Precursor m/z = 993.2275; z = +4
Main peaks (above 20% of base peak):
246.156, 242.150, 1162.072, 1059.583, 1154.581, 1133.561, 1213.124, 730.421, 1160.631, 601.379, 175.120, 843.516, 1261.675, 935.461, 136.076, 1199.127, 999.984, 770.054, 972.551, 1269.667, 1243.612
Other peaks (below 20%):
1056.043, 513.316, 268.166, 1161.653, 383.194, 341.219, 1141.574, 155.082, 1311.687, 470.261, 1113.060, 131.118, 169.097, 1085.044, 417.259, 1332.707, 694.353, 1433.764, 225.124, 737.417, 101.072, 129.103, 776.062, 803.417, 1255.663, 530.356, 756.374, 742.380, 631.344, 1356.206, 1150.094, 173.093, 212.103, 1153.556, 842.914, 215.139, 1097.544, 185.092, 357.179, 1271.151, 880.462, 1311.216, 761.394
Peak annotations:
mz,ion
175.120,y1 +R
246.156,y2 +A
694.353,y6
842.914,y15^2
935.461,y17^2 +GQ
999.984,y18^2 +E
1085.044,y20^2 +GI
1133.561,y21^2 +P
1162.072,y22^2 +G
1243.612,y23^2 +Y
242.150,b2 +LQ
341.219,b3 +V
470.261,b4 +E
737.417,b7 +PAV
1097.544,b11
1153.556,y22-NH3^2
225.124,b2-NH3
212.103,internal GPG
268.166,internal PAV
357.179,internal QVE
383.194,internal PAVD
101.072,imm(Q)
136.076,imm(Y)
Potential peptides:
#1 LQVEPAVDTSGVQC[Carbamidomethyl]YGPGIEGQGVFREATTEFSVDAR	0.90
Modifications: carbamidomethylation on C14
Monoisotopic mass: 3968.8851 Da
Precursor mass error: -1.0 ppm
Matched intensity: 43%
Bonds covered: 15 of 36
Protein match: Filamin-A (FLNA, P21333)
Protein positions: 1247-1283
Order not shown by the fragments: L1-Q2, P5-V7, D8-G11, V12-C14, G18-I19, G21-Q22, G23-E31, F32-D35

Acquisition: The origin of the sample is Homo sapiens. Sample details: material: peripheral blood mononuclear cells; treatment: untreated control; extract: nuclear proteins; method: Q Exactive LC-MS/MS. Cleaved with trypsin. Fragmentation | HCD.